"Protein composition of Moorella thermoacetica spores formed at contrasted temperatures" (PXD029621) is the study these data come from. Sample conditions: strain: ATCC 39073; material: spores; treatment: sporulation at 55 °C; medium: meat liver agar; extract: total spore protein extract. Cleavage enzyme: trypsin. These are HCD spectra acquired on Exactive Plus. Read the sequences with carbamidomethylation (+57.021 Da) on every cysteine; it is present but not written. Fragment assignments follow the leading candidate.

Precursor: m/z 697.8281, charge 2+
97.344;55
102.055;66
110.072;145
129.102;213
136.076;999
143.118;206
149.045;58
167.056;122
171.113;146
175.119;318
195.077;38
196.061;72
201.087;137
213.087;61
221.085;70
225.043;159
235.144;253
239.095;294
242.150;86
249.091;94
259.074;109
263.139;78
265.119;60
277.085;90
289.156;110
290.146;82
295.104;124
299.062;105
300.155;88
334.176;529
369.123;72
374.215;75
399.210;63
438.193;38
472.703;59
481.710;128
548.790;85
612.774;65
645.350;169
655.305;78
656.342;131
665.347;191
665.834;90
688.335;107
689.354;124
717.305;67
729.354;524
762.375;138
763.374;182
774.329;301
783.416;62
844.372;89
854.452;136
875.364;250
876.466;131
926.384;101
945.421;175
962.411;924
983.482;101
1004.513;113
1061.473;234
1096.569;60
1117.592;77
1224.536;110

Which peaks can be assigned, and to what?
y1 = 175.119 | y3 = 399.210 | y6 = 717.305 | y7 = 774.329 | y8^2+ = 438.193 | y9 = 962.411 | y9^2+ = 481.710 | y10 = 1061.473 | y11 = 1224.536 | y11^2+ = 612.774 | b2 = 171.113 | b3 = 334.176 | y9-H2O^2+ = 472.703 | a2 = 143.118 | internal YV-CO = 235.144 | internal YV = 263.139 | immonium H = 110.072 | immonium Y = 136.076

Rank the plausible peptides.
{"GIYVSTGSACHSR": 0.99}

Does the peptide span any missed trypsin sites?
No, none.